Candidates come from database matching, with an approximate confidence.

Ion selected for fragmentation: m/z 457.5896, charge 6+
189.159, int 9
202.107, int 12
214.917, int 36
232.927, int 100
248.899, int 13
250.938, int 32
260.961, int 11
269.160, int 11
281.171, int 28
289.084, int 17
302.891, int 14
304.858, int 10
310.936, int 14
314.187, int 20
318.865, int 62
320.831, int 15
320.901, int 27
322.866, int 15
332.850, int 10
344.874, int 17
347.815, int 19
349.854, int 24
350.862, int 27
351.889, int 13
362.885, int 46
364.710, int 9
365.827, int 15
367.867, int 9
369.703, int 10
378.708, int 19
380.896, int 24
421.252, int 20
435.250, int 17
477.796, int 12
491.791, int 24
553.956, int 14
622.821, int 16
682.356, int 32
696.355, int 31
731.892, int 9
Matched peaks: y2 +HL (269.160), y14³⁺ (553.956), b5²⁺ (314.187), b6²⁺ +E (378.708), b7²⁺ +L (435.250), b8²⁺ +L (491.791), b6-H2O²⁺ (369.703)
Peptide: RRGEKELLVPRSSTSPDRIFFHL (90%)
Modifications: none
Calculated mass: 2739.4933 Da
Mass error: +0.2 ppm
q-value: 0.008
Taxon: Homo sapiens
Observed mass: 2739.494 Da
Order taken from the database: R1-K5, P10-F21, H22-L23

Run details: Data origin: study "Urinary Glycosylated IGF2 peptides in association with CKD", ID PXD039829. Organism of origin: Homo sapiens. These peptides were analyzed without prior protease digestion.